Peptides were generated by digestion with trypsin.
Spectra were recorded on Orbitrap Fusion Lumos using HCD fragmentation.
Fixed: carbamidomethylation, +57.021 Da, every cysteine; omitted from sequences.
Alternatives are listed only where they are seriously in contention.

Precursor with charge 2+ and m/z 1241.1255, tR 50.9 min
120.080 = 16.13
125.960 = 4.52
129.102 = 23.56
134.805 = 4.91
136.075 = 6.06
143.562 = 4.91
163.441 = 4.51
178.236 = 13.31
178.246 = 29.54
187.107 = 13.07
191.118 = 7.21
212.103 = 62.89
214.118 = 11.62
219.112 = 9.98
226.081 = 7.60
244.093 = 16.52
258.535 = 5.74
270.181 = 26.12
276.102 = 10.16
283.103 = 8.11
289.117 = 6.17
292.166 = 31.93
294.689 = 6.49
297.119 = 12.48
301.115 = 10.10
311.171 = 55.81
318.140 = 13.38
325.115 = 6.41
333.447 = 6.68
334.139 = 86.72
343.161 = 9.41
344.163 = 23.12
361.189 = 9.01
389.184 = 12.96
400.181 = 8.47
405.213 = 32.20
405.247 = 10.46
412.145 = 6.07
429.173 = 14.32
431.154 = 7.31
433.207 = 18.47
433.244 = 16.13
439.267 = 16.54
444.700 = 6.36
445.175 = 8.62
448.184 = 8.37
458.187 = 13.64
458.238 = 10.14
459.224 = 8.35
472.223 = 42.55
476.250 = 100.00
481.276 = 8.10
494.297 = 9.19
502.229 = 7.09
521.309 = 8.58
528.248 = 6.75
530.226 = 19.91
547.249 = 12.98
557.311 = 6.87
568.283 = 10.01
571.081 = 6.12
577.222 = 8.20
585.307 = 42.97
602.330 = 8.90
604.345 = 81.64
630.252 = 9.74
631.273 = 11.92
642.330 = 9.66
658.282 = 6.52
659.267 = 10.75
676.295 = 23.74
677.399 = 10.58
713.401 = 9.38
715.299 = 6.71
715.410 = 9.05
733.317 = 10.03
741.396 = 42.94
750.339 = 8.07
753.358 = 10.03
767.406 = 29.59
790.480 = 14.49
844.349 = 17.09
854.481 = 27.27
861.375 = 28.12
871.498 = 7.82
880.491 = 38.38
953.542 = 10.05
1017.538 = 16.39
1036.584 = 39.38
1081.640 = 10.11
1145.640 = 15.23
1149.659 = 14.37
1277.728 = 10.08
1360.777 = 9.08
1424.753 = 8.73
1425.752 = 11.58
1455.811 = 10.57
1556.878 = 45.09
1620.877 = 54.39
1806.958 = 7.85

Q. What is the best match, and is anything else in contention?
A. FADVNEGQPVM(ox)QIGVLYKPNVF
Probability: 99%

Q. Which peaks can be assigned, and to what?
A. 476.250 y4, 604.345 y5 +K, 767.406 y6 +Y, 880.491 y7 +L, 1036.584 y9 +GV, 1149.659 y10 +I, 1277.728 y11 +Q, 1424.753 y12 +M(ox), 1620.877 y14 +PV, 219.112 b2 +FA, 334.139 b3 +D, 433.207 b4 +V, 547.249 b5 +N, 676.295 b6 +E, 733.317 b7 +G, 861.375 b8 +Q, 361.189 y3-H2O, 458.238 y4-H2O, 459.224 y4-NH3, 1556.878 y14-CH4SO, 530.226 b5-NH3, 658.282 b6-H2O, 659.267 b6-NH3, 715.299 b7-H2O, 844.349 b8-NH3, 191.118 a2, 405.213 a4, 270.181 int. IGV, 283.103 int. NEG-H2O, 301.115 int. NEG, 311.171 int. PNV, 343.161 int. VNE, 344.163 int. PVM(ox), 389.184 int. M(ox)QI, 400.181 int. ADVN, 405.247 int. LYK, 429.173 int. NEGQ, 433.244 int. GVLY, 439.267 int. KPNV, 458.187 int. DVNE, 472.223 int. QPVM(ox), 585.307 int. PVM(ox)QI, 642.330 int. PVM(ox)QIG, 120.080 imm. F, 136.075 imm. Y, 1425.752 y12 isotope

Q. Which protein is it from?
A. BACON domain-containing protein (CTM59_04125, A0A2M8TMY7), residues 471 to 492; it is shared, with other genes numbering 6.

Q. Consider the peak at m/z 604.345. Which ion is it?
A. The ion at m/z 604.345 is y5, corresponding to the last 5 residues (KPNVF), charge 1+.

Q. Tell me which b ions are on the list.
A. b2, b3, b4, b5, b6, b7 and b8.